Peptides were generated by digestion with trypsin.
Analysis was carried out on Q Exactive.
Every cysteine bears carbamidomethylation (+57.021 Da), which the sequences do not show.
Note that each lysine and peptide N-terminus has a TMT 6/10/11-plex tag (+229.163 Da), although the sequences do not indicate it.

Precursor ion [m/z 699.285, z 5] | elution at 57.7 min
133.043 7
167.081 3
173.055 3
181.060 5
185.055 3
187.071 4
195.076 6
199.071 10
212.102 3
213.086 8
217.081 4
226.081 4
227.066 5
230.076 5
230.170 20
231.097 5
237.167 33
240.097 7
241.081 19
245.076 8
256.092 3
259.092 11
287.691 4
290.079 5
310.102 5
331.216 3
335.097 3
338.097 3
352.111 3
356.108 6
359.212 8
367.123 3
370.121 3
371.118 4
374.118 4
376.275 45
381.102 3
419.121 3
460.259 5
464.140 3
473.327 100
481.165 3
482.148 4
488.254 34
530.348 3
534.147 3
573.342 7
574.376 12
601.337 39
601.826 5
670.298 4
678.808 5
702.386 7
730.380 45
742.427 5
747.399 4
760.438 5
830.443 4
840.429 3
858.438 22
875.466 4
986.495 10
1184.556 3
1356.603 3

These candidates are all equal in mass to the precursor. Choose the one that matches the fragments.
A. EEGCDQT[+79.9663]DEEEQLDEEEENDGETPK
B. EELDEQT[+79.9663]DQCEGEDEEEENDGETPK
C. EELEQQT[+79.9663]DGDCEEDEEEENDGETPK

EELEQQT[+79.9663]DGDCEEDEEEENDGETPK, labeled C. Matched b and y ions stand at 9 for A, 10 for B and 13 for C.

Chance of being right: 99%
Peak labels: {"y2": 473.327, "b4": 730.380, "y1": 376.275, "b3": 601.337, "b2": 488.254, "y2 2+": 237.167, "b5": 858.438, "cleaved tag": 230.170, "internal EE-H2O": 241.081, "y3": 574.376, "internal EE": 259.092, "b6": 986.495, "b1": 359.212, "internal ED": 245.076, "internal ET-H2O": 213.086, "Imm-C(cam)": 133.043, "a4": 702.386, "a3": 573.342, "internal EED-H2O": 356.108, "internal CE": 290.079, "y5": 760.438, "internal ND": 230.076, "a2": 460.259, "internal ET": 231.097, "internal ED-H2O": 227.066, "y5-H2O": 742.427, "internal ED-CO": 217.081, "a5": 830.443, "y6": 875.466, "internal GE": 187.071, "internal EED": 374.118, "y3 2+": 287.691, "b8-H3PO4": 1184.556, "internal DCEE": 534.147, "b10-H3PO4": 1356.603, "internal DG": 173.055, "b5-H2O": 840.429, "internal CEE": 419.121, "a1": 331.216}